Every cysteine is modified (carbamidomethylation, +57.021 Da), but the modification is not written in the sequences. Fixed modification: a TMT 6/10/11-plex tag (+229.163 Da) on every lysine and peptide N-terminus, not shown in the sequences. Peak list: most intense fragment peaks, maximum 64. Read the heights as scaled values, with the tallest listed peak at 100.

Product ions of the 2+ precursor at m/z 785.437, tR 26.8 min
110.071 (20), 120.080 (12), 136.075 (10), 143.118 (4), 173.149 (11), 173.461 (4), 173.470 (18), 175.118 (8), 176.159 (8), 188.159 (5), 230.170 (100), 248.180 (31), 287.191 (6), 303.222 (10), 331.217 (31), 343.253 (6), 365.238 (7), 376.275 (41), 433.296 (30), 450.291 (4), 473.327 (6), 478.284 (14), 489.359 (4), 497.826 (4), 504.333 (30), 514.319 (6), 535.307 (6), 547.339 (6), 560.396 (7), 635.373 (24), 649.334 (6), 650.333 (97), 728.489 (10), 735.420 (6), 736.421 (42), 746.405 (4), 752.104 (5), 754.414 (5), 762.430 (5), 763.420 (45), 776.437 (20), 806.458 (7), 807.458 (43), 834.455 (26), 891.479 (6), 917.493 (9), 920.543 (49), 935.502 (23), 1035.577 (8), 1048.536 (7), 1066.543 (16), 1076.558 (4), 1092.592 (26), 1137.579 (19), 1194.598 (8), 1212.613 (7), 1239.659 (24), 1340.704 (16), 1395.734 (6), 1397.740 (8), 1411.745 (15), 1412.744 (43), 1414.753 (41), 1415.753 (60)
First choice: TFGDIATMAGK
Match confidence: 99%
Chemical formula: C64[13C]8H118N14[15N]2O20S; Share of listed intensity explained: 65%; Source protein: Acid phosphatase-like protein (CTHT_0009990, G0S0H0); Taxon: Chaetomium thermophilum; Order not shown by the fragments: none
Peaks accounted for:
376.28 y1
433.30 y2
504.33 y3
635.37 y4
736.42 y5
807.46 y6
920.54 y7
1035.58 y8
1092.59 y9
1239.66 y10
331.22 b1
478.28 b2
535.31 b3
650.33 b4
763.42 b5
834.46 b6
935.50 b7
1066.54 b8
1137.58 b9
1194.60 b10
917.49 b7-H2O
1048.54 b8-H2O
303.22 a1
450.29 a2
735.42 a5
806.46 a6
776.44 parent-H2O²⁺
120.08 immonium F
230.17 cleaved tag

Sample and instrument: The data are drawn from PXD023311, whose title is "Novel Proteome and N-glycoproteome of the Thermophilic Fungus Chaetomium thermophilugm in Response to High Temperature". The sample was prepared from Thermochaetoides thermophila. Sample conditions: strain: CGMCC 3.17990; material: mycelium; medium: CCM medium; time: 3 days growth; temperature: 30, 50 and 55 °C mixed in one TMT set; fraction: 16. Proteins were subjected to digestion with trypsin. Mass spectrometer Q Exactive Plus, fragmentation HCD.